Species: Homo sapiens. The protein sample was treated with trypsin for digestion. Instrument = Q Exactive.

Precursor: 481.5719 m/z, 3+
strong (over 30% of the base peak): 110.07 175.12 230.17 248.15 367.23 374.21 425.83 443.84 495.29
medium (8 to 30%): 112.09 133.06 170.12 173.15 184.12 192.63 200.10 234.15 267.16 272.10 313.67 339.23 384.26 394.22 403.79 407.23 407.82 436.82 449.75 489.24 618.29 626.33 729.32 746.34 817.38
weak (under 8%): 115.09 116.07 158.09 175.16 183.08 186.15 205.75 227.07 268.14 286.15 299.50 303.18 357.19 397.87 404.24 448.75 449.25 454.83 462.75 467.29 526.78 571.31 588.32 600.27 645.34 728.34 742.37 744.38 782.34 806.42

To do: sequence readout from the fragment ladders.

The neutral mass is 1441.694 Da for the 3+ precursor at m/z 481.5719.

Reading from the C-terminal end, the y series starts at water plus a proton (19.018):
y1 175.12: +156.10 = R
y2 303.18: +128.06 = Q
y3 374.21: +71.03 = A
y4 489.24: +115.03 = D
y5 618.29: +129.05 = E
y6 746.34: +128.05 = Q
y7 817.38: +71.04 = A
From the last y ion to the intact peptide (MH+): 625.32 = an unresolved gap

b-ion series, N-terminus onward, starting at 1.007 (a proton):
b1 367.23: +366.22 = H with the terminal +229.16
b2 495.29: +128.06 = Q
b3 626.33: +131.04 = M

[TMT6plex]-HQMAQEDAQR is the matched peptide, and its calculated mass is 1441.694 Da.

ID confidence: almost certain
Interpreted peaks: 110.07 immonium H, 112.09 immonium R-NH3, 158.09 y1-NH3, 175.12 y1, 184.12 b1^2, 200.10 int. AQ, 230.17 whole tag, 248.15 b2^2, 286.15 y2-NH3, 303.18 y2, 313.67 b3^2, 339.23 a1, 357.19 y3-NH3, 367.23 b1, 374.21 y3, 467.29 a2, 489.24 y4, 495.29 b2, 600.27 y5-H2O, 618.29 y5, 626.33 b3, 728.34 y6-H2O, 729.32 y6-NH3, 746.34 y6, 817.38 y7